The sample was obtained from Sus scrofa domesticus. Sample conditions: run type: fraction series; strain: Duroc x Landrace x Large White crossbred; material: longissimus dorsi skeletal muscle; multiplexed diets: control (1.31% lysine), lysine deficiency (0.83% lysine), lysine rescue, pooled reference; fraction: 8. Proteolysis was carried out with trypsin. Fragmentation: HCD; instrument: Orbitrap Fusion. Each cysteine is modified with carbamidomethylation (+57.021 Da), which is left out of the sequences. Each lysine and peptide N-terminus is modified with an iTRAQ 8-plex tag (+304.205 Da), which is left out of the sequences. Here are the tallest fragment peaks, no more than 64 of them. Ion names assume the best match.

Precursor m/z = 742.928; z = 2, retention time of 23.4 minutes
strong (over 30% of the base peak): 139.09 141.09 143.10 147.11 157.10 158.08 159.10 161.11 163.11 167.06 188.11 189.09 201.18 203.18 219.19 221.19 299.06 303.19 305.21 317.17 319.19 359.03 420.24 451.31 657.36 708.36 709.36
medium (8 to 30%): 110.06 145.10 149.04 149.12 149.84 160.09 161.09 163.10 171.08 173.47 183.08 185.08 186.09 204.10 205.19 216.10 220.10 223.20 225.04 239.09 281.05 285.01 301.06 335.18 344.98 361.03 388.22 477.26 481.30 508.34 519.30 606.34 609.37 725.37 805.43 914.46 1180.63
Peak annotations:
451.31: y1 +K
508.34: y2 +G
420.24: b1 +D
519.30: b2 +V
606.34: b3 +S
805.43: b5 +AQ
Candidate sequences:
- DVSAQATGK, probability 90%
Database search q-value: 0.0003